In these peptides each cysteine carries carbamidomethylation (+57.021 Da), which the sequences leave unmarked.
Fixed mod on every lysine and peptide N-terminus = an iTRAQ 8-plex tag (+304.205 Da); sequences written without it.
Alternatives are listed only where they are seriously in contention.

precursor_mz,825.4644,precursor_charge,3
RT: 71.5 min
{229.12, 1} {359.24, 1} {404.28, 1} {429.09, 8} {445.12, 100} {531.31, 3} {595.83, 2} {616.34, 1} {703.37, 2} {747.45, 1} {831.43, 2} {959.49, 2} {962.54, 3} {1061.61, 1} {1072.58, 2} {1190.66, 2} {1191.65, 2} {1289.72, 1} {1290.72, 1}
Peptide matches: {"VETLSQVEVILQQSAADIAR": "99%"}
Modified residues: only the fixed ones
Molecular formula: C100[13C]7H184N29[15N]O36
Calculated mass: 2473.3695 Da
Error: +0.8 ppm
Cleavages seen: 12 of 19
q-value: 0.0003
Protein match: Laminin subunit beta-1 (Lamb1, A0A8I5ZQ25)
Order not shown by the fragments: E2-L4, S5-Q6, A15-D17, I18-R20
Peak assignments: 359.24 is y3 | 616.34 is y6 | 703.37 is y7 | 831.43 is y8 | 959.49 is y9 | 1072.58 is y10 | 404.28 is b1 | 747.45 is b4 | 962.54 is b6 | 1061.61 is b7 | 1190.66 is b8 | 1289.72 is b9 | 1191.65 is b8 13C | 1290.72 is b9 13C

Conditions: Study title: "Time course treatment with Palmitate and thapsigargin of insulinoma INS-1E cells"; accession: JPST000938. organism=Rattus rattus. Rat INS-1E insulinoma cells were treated with palmitate or thapsigargin over a time course (0, 4, 16, 24 h) in biological duplicate, each set labelled with iTRAQ 8-plex. The study maps the beta-cell proteome response to lipotoxicity and ER stress. Recorded for this sample: material: INS-1E insulinoma cells; strain: INS-1E. Protease used: trypsin. Instrument: LTQ Orbitrap Velos; fragmentation: HCD.